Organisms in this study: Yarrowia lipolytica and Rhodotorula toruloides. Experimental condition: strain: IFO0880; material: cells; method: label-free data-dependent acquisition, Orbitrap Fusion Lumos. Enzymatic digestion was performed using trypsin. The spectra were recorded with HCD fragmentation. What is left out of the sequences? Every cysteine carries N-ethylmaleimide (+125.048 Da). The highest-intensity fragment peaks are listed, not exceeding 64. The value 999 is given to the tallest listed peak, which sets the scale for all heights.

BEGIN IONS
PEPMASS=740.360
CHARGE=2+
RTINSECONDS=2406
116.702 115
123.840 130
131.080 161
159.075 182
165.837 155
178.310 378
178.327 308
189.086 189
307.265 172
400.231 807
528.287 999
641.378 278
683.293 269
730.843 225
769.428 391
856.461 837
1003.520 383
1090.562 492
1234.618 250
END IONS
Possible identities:
1) SASGSSFSQLGAPAGR	0.50
2) SASGSSFSQIGAPAGR	0.50
Mass alone cannot separate the I and L versions.
Precursor neutral mass: 1478.705 Da
Fragment assignments (best match): a2+ 131.08, b2+ 159.08, y4+ 400.23, y6+ 528.29, y7+ 641.38, y8+ 769.43, y9+ 856.46, y10+ 1003.52, y11+ 1090.56, y13+ 1234.62